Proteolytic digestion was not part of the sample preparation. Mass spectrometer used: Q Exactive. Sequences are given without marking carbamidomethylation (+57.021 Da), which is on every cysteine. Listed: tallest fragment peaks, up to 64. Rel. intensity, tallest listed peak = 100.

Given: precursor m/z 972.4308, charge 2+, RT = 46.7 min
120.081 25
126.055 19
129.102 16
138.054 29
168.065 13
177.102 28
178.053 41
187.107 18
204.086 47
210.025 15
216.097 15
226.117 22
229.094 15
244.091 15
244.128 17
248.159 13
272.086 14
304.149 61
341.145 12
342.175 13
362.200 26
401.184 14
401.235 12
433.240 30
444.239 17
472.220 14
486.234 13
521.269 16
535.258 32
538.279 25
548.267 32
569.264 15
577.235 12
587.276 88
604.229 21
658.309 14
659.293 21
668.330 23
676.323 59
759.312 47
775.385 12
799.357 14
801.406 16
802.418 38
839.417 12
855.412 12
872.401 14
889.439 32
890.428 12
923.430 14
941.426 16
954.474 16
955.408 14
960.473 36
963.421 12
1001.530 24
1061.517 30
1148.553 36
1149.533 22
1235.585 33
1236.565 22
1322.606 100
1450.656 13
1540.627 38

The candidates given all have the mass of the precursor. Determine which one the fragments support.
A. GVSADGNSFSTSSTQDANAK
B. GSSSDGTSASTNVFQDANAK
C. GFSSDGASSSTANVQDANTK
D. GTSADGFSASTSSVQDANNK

C. For the b and y ions, the match counts are 1 for A, 0 for B, 13 for C and 0 for D.

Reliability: almost certain, 99%
Ion assignments: 120.081 is F immonium, 129.102 is y1-H2O, 177.102 is a2, 216.097 is GAS internal, 244.091 is DGA internal, 248.159 is y2, 342.175 is NVQ internal, 362.200 is y3, 433.240 is y4, 548.267 is y5, 604.229 is b7-H2O, 658.309 is y6-H2O, 659.293 is y6-NH3, 676.323 is y6, 775.385 is y7, 872.401 is y8-NH3, 889.439 is y8, 960.473 is y9, 963.421 is prec-H2O++, 1061.517 is y10, 1148.553 is y11, 1235.585 is y12, 1322.606 is y13, 1450.656 is y15